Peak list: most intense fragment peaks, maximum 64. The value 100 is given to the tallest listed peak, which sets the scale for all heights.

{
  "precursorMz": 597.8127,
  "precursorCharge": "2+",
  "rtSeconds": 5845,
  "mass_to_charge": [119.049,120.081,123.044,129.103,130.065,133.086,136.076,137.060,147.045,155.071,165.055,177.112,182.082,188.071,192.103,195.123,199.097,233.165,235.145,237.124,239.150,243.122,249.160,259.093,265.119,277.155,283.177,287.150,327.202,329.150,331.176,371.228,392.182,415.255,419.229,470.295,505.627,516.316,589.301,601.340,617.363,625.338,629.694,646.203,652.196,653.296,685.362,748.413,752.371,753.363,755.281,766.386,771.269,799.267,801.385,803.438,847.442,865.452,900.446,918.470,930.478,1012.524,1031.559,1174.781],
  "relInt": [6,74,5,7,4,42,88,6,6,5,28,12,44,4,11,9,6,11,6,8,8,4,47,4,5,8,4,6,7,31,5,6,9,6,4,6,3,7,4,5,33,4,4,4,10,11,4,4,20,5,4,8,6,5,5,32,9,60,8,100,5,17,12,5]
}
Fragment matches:
- y4, 516.32
- y5 +T, 617.36
- y6 +W, 803.44
- y7 +D, 918.47
- y8 +L, 1031.56
- b2 +YL, 277.16
- b3 +D, 392.18
- a2, 249.16
- precursor-NH3²⁺, 589.30
- immonium Y, 136.08
Leading candidate: YLDWTIERV
Posterior probability: 99%
PTMs: none; Theoretical neutral mass: 1193.6081 Da; Mass error: +2.3 ppm; Explained intensity: 36%; Cleavages seen: 5 of 8; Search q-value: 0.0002; From protein: BTB/POZ domain-containing protein KCTD3 (KCTD3, Q9Y597); Protein's organism: Homo sapiens; Precursor neutral mass: 1193.611 Da

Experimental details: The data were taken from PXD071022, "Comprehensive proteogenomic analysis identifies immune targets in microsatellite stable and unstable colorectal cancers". The sample was taken from Homo sapiens. The sample: material: primary tumor tissue (colon); clinical group: colorectal signet ring cell carcinoma; extract: HLA class I peptides (W6/32 immunoprecipitation). Measurement was carried out with no protease digestion. Measured on Orbitrap Ascend.